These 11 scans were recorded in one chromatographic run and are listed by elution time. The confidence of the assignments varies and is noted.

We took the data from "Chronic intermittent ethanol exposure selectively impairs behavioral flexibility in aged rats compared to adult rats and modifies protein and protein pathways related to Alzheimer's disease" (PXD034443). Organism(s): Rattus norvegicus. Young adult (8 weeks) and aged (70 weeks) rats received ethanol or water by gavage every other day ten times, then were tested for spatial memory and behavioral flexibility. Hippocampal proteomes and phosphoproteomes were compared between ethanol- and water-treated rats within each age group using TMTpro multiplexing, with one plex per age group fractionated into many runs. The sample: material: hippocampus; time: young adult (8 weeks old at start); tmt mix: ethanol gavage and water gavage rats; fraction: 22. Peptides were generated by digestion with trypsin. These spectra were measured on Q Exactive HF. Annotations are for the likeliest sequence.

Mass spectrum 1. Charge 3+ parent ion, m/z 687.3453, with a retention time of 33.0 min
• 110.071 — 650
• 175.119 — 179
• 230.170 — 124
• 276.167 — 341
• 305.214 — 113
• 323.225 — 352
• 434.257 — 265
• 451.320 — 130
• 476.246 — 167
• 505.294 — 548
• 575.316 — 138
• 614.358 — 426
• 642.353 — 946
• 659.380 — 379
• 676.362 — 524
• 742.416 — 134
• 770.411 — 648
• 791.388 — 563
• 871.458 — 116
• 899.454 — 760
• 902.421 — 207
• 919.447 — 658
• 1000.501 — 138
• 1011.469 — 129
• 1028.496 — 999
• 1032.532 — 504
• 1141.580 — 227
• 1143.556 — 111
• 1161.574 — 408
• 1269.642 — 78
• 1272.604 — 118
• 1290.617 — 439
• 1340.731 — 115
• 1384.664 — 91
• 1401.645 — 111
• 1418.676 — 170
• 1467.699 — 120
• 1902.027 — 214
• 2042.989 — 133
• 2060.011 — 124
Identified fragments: y1 +R at 175.12; y2 +T at 276.17; y4 +AE at 476.25; y5 +V at 575.32; y6 +T at 676.36; y7 +D at 791.39; y8 +Q at 919.45; y9 +L at 1032.53; y10 +E at 1161.57; y11 +E at 1290.62; y12 +Q at 1418.68; b1 +[TMTpro]-E at 434.26; b2 +A at 505.29; b3 +H at 642.35; b4 +Q at 770.41; b5 +E at 899.45; b6 +E at 1028.50; b7 +L at 1141.58; b8 +Q at 1269.64; b9 +D at 1384.66; y8-NH3 at 902.42; y10-H2O at 1143.56; y11-H2O at 1272.60; y12-NH3 at 1401.65; b6-NH3 at 1011.47; b10-H2O at 1467.70; a3 at 614.36; a4 at 742.42; a5 at 871.46; a6 at 1000.50; prec at 2060.01; Imm-H at 110.07; cleaved tag at 305.21
Top candidate: [TMTpro]-EAHQEELQDTVAETR
Assignment confidence: very high
Measured neutral mass: 2059.014 Da

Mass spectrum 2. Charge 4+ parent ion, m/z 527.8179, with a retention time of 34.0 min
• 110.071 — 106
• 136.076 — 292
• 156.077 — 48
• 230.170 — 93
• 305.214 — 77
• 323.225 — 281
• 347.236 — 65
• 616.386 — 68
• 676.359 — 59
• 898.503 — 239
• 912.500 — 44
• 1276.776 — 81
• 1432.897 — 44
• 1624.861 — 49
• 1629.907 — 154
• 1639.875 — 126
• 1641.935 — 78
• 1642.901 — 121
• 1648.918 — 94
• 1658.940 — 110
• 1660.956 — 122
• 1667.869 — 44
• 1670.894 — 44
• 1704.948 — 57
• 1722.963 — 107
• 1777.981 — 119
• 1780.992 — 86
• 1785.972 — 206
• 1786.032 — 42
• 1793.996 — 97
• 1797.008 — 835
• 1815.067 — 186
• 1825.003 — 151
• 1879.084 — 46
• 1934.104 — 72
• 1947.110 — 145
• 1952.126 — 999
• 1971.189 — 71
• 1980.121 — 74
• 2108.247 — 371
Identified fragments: -
Top candidate: no reliable match
Measured neutral mass: 2107.242 Da

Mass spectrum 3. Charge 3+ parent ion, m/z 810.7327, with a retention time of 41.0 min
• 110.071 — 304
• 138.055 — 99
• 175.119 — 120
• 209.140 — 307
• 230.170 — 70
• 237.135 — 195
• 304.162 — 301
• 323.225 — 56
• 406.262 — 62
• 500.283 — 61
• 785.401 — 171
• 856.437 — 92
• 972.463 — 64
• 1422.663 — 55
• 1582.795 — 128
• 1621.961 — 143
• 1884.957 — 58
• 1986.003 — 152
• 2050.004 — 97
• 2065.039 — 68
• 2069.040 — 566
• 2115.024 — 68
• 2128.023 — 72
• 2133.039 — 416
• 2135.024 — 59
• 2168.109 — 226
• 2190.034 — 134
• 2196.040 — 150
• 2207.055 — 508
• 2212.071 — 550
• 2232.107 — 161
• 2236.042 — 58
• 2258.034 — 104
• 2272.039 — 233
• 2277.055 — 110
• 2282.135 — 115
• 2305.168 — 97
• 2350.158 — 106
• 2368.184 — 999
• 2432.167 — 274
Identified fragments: y1 +R at 175.12; y2 +E at 304.16; b1 +[TMTpro]-T at 406.26; b4 +YTD at 785.40; b5 +A at 856.44
Top candidate: [TMTpro]-TYTDAM[Oxidation]QNYNGK[TMTpro]DER
Assignment confidence: high
Measured neutral mass: 2429.176 Da

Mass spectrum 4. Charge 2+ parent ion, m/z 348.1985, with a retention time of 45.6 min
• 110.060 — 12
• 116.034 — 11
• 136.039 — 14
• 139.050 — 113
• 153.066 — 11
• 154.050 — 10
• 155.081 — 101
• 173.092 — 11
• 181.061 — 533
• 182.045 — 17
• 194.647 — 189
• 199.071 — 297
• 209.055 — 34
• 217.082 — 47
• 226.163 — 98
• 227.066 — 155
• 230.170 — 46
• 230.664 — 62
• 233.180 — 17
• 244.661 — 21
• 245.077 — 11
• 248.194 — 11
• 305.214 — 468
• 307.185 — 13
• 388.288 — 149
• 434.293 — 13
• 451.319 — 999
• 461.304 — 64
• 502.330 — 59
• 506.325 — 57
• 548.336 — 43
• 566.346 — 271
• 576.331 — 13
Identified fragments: -
Top candidate: no confident match
Measured neutral mass: 694.382 Da

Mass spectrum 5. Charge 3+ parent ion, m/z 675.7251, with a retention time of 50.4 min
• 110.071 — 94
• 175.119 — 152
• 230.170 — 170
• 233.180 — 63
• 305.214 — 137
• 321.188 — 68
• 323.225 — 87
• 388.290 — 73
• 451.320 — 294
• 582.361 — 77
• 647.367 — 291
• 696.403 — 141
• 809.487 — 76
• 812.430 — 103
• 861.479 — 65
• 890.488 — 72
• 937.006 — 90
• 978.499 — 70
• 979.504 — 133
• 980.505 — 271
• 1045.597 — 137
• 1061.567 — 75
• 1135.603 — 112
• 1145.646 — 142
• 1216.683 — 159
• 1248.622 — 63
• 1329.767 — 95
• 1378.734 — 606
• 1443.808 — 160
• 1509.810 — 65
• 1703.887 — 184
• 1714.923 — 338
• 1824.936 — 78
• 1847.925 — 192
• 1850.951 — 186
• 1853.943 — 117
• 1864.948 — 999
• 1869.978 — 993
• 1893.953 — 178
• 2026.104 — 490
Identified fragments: -
Top candidate: no reliable match
Measured neutral mass: 2024.153 Da

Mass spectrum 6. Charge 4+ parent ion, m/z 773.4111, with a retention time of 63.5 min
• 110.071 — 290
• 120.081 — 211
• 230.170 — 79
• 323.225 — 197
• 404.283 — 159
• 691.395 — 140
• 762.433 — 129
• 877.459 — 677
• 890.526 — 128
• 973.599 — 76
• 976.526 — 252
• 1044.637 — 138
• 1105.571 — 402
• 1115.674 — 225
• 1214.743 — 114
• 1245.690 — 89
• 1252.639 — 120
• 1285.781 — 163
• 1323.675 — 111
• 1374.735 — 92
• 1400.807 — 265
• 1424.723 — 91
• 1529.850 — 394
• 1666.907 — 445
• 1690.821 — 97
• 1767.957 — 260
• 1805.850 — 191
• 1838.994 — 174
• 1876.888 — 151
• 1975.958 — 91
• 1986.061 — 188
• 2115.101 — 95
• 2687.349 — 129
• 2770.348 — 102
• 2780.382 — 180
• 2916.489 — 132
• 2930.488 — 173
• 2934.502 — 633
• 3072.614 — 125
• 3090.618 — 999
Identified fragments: -
Top candidate: unidentified
Measured neutral mass: 3089.615 Da

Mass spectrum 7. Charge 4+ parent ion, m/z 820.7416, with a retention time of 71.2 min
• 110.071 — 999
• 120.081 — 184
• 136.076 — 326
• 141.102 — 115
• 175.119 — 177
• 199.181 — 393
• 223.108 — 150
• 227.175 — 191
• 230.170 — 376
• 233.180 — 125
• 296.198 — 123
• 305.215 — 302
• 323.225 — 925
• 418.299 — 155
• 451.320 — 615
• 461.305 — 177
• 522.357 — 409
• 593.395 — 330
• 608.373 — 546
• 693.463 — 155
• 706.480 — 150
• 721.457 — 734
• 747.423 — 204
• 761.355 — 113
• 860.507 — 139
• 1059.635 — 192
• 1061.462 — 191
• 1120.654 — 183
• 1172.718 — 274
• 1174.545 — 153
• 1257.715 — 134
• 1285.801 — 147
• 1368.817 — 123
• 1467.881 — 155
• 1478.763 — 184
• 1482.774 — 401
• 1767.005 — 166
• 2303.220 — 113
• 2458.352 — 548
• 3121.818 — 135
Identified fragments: -
Top candidate: no reliable match
Measured neutral mass: 3278.937 Da

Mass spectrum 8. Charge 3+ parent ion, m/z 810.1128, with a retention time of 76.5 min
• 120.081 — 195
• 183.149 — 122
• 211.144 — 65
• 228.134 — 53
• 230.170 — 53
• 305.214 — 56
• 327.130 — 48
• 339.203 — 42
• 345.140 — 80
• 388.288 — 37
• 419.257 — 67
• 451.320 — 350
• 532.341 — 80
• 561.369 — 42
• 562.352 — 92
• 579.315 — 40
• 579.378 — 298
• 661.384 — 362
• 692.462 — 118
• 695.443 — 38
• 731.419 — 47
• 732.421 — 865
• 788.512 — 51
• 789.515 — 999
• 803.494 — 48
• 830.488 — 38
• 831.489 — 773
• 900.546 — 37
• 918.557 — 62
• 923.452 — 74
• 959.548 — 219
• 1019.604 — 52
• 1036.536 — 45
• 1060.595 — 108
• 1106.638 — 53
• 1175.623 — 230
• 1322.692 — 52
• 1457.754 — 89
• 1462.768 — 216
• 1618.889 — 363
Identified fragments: y1 +K[TMTpro] at 451.32; y2 +Q at 579.38; y3 +L at 692.46; y4 +P at 789.52; y5 +E at 918.56; y6 +T at 1019.60; y7 +S at 1106.64; b1 +[TMTpro]-N at 419.26; b2 +L at 532.34; b3 +E at 661.38; b4 +A at 732.42; b5 +V at 831.49; b6 +Q at 959.55; b7 +T at 1060.60; b8 +D at 1175.62; b9 +F at 1322.69; y2-H2O at 561.37; y2-NH3 at 562.35; y5-H2O at 900.55; a5 at 803.49; internal-PL-CO at 183.15; internal-PL at 211.14; internal-VQ at 228.13; internal-QTD-H2O at 327.13; internal-PLQ at 339.20; internal-QTD at 345.14; Imm-F at 120.08; cleaved tag at 305.21
Top candidate: [TMTpro]-NLEAVQTDFSTEPLQK[TMTpro]
Assignment confidence: very high
Measured neutral mass: 2427.317 Da

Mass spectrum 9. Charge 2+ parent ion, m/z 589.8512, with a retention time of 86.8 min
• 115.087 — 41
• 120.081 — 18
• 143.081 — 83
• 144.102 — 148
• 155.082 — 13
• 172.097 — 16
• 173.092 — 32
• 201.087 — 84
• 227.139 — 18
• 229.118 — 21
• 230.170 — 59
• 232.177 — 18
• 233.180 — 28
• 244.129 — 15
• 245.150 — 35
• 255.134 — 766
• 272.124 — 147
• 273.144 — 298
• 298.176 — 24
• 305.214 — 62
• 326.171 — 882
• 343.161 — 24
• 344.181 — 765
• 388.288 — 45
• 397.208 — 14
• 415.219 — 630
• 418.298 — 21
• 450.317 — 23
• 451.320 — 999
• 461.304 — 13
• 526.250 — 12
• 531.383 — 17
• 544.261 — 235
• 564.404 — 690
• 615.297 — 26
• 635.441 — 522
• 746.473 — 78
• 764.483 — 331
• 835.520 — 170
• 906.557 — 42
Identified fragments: -
Top candidate: no reliable match
Measured neutral mass: 1177.688 Da

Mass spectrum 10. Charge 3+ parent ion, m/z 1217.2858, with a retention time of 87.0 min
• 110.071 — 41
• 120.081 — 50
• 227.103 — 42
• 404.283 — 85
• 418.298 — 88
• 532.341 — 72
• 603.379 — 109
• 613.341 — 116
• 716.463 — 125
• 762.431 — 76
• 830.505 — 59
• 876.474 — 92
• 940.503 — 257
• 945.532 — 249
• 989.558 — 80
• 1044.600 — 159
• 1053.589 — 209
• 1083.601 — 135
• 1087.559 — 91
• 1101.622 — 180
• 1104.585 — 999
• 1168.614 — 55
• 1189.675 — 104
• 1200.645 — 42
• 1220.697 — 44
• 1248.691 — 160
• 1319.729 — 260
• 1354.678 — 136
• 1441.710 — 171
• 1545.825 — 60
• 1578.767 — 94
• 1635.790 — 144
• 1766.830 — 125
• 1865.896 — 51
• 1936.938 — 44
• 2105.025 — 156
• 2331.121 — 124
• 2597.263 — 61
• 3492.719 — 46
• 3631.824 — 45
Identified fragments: y6 at 613.34; y9 +PMV at 940.50; y10 +L at 1053.59; y11 +D at 1168.61; y13 +GE at 1354.68; y14 +S at 1441.71; y15 +H at 1578.77; y16 +G at 1635.79; y17 +M at 1766.83; y18 +V at 1865.90; y19 +A at 1936.94; y21 +PA at 2105.03; y23 +PE at 2331.12; b1 +[TMTpro]-V at 404.28; b2 +Q at 532.34; b3 +A at 603.38; b4 +L at 716.46; b5 +N at 830.51; b6 +D at 945.53; b7 +V at 1044.60; b8 +G at 1101.62; b9 +F at 1248.69; b10 +A at 1319.73; b12 +PE at 1545.83; b23 at 2597.26; b8-H2O at 1083.60; a9 at 1220.70; internal-PE at 227.10; Imm-H at 110.07; Imm-F at 120.08
Top candidate: [TMTpro]-VQALNDVGFAPEPAAVMGHSGEDLPMVAPGNVR
Assignment confidence: very high
Measured neutral mass: 3648.836 Da

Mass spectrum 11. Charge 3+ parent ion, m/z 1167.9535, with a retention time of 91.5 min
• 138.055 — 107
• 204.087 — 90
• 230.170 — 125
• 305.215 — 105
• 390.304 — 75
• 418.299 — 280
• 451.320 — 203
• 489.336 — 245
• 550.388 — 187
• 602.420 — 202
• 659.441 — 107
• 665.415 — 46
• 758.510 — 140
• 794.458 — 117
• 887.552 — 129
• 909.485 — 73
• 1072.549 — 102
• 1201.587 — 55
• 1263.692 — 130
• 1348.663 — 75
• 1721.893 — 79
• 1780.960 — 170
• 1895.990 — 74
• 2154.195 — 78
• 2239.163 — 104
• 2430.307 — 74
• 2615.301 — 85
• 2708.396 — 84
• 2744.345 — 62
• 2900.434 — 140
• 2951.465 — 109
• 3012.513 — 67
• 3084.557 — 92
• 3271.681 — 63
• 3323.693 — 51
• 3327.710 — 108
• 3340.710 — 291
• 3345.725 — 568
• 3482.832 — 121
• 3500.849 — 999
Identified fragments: y1 +K[TMTpro] at 451.32; y2 +V at 550.39; y3 +D at 665.42; y4 +E at 794.46; y5 +D at 909.49; y6 +Y at 1072.55; y7 +E at 1201.59; y8 +F at 1348.66; y9 +K[TMTpro] at 1780.96; y10 +D at 1895.99; y13 +LTE at 2239.16; y17 at 2615.30; y18 +E at 2744.35; y20 +GV at 2900.43; y22 +AI at 3084.56; b1 +[TMTpro]-L at 418.30; b2 +A at 489.34; b3 +I at 602.42; b4 +G at 659.44; b5 +V at 758.51; b6 +E at 887.55; b10 at 1263.69; b14 at 1721.89; b15 +K[TMTpro] at 2154.20; b17 +FE at 2430.31; b19 +YD at 2708.40; a1 at 390.30; cleaved tag at 305.22
Top candidate: [TMTpro]-LAIGVEGGFDLTEDK[TMTpro]FEYDEDVK[TMTpro]
Assignment confidence: very high
Measured neutral mass: 3500.839 Da